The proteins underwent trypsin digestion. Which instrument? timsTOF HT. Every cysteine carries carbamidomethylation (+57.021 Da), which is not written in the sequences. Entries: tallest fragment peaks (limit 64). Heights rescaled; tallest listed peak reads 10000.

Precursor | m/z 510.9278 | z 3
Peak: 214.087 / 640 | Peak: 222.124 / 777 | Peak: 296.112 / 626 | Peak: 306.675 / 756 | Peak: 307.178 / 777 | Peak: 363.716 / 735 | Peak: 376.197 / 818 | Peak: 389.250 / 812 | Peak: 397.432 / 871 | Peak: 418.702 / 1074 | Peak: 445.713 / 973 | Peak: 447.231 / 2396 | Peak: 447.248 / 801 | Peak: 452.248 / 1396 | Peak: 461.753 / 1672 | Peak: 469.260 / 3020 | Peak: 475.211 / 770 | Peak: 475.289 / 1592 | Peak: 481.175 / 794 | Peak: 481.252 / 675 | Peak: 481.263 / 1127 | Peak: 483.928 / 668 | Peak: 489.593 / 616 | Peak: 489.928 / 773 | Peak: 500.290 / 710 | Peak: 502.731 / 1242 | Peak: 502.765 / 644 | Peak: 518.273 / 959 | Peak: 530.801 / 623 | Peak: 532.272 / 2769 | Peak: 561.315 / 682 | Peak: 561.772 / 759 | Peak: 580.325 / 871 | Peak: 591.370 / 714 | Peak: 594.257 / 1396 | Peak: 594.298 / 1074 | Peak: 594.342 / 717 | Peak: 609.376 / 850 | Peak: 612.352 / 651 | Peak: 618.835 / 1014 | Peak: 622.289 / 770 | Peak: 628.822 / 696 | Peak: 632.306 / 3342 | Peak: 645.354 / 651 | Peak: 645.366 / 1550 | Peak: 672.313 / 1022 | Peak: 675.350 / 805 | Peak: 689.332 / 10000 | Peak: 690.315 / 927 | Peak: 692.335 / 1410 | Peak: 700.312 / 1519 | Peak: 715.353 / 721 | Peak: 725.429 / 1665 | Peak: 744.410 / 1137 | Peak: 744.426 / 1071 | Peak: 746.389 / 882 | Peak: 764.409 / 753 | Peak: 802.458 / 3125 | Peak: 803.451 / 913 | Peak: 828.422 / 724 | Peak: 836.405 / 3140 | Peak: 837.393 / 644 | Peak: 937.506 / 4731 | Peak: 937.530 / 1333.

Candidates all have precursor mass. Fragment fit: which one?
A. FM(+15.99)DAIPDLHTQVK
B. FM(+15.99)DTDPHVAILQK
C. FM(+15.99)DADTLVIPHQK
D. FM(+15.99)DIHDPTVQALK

FM(+15.99)DAIPDLHTQVK, candidate A. In terms of matched b and y ions, the counts are 10 for A, 2 for B, 3 for C and 2 for D.

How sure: 99%
Peak identities: 306.675 y5(2+), 469.260 y8(2+), 475.289 y4, 481.175 b4, 489.593 p-CH4SO(3+), 489.928 p-CH4SO(3+) isotope, 561.315 y10(2+), 594.257 b5, 594.342 y5-H2O, 612.352 y5, 618.835 y11(2+), 692.335 internal PDLHTQ, 725.429 y6, 937.506 y8